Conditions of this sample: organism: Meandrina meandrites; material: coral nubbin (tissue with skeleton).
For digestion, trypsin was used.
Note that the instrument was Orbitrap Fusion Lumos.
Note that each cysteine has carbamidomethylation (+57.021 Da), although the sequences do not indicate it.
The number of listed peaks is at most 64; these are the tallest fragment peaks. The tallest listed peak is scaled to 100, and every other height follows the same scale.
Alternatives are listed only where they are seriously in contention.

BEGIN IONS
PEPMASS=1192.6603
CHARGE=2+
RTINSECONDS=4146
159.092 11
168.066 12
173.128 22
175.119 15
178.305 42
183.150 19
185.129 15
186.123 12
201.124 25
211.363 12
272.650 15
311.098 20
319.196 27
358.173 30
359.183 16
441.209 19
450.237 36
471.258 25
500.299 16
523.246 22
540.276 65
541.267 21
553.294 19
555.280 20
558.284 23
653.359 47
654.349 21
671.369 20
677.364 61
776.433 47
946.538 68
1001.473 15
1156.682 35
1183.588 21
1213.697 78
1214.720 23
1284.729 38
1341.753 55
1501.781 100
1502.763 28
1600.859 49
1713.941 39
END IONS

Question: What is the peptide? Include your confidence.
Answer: ISIGSNVLVCGAGPIGLVNLMTAK, probability 99%

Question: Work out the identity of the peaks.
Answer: {"319.196": "y3", "450.237": "y4", "677.364": "y6", "776.433": "y7", "946.538": "y9", "1156.682": "y11", "1213.697": "y12", "1284.729": "y13", "1341.753": "y14", "1501.781": "y15", "1600.859": "y16", "1713.941": "y17", "201.124": "b2", "671.369": "b7", "555.280": "b6-NH3", "653.359": "b7-H2O", "654.349": "b7-NH3", "173.128": "a2", "358.173": "internal GSNV"}

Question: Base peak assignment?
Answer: The ion y15 gives the peak at m/z 1501.781; it corresponds to the last 15 residues (CGAGPIGLVNLMTAK), charge 1+.

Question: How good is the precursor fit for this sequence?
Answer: The computed m/z is 1192.6556; the error is therefore +3.9 ppm.

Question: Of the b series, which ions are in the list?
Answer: b2 and b7.